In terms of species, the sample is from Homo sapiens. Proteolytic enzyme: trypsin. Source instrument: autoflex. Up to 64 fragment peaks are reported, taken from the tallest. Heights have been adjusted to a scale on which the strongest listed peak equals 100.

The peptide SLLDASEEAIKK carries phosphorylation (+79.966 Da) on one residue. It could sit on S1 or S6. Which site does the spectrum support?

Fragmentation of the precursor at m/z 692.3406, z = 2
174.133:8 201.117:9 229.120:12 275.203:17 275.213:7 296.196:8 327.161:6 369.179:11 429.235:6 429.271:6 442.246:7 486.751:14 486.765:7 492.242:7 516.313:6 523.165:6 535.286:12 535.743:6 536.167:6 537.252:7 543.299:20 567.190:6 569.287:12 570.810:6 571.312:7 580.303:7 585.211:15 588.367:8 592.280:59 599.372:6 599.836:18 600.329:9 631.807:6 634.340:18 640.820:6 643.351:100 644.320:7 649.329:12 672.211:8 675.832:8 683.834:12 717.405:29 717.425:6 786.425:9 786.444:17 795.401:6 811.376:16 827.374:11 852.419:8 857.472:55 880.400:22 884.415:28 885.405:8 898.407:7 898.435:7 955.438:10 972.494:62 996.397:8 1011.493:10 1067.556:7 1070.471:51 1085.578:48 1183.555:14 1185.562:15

Localization to S6 is in line with y10++ at 592.280, y7 at 884.415 and y9 at 1070.471; localization to S1 is not. The site turns out to be S6: SLLDAS(+79.97)EEAIKK.

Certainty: high
What each peak is:
  275.203 y2
  588.367 y5
  717.405 y6
  884.415 y7
  955.438 y8
  1070.471 y9
  535.743 y9++
  1183.555 y10
  592.280 y10++
  429.235 b4
  996.397 b9
  786.444 y7-H3PO4
  857.472 y8-H3PO4
  972.494 y9-H3PO4
  486.751 y9-H3PO4++
  1085.578 y10-H3PO4
  543.299 y10-H3PO4++
  599.836 y11-H3PO4++
  296.196 b3-H2O
  569.287 b6-H3PO4
  827.374 b8-H3PO4
  898.407 b9-H3PO4
  1011.493 b10-H3PO4
  643.351 p-H3PO4++
  683.834 p-NH3++